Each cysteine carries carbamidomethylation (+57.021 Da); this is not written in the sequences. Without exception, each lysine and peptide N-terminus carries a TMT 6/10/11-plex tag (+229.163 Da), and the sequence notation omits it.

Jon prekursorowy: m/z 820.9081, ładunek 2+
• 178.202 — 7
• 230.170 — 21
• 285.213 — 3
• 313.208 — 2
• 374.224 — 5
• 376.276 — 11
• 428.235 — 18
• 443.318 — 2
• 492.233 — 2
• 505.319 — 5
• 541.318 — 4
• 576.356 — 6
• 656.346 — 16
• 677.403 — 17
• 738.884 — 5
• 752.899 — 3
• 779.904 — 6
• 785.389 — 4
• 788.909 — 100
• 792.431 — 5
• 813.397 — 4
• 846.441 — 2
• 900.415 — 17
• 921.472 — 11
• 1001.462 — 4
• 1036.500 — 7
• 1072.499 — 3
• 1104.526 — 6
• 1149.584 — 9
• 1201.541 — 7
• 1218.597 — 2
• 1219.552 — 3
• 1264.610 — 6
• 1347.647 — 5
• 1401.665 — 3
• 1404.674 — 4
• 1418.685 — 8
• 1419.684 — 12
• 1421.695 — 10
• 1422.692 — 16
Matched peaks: 376.276 y1 +K, 505.319 y2 +E, 576.356 y3 +A, 677.403 y4 +T, 792.431 y5 +D, 921.472 y6 +E, 1036.500 y7 +D, 1149.584 y8 +I, 1264.610 y9 +D, 492.233 b2 +M[+15.9949]D, 428.235 b2-CH4SO, 541.318 b3-CH4SO, 656.346 b4-CH4SO, 785.389 b5-CH4SO, 900.415 b6-CH4SO, 1001.462 b7-CH4SO, 1072.499 b8-CH4SO, 1201.541 b9-CH4SO, 788.909 p-CH4SO^2, 230.170 intact tag
Top hit: M[+15.9949]DIDEDTAEK
Reliability: 99%
Calculated monoisotopic mass: 1639.8017 Da
Explained intensity: 72%
From protein: 3-keto-steroid reductase/17-beta-hydroxysteroid dehydrogenase 7 (Hsd17b7, O88736)
Protein positions: 302-311
Organism: Mus musculus
Observed mass: 1639.802 Da
Residues whose order the peaks leave open: none

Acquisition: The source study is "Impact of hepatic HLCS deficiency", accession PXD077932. The sample material stems from Mus musculus. Sample conditions: run type: fraction series; material: liver; genotype: Hlcs floxed; time: 24 h fasted; tmt mix: eGFP-injected control and iCre-injected Hlcs liver knockout; fraction: 1. The protein sample was treated with trypsin for digestion. The peptide ions were fragmented by HCD; the mass spectrometer was Orbitrap Fusion Lumos.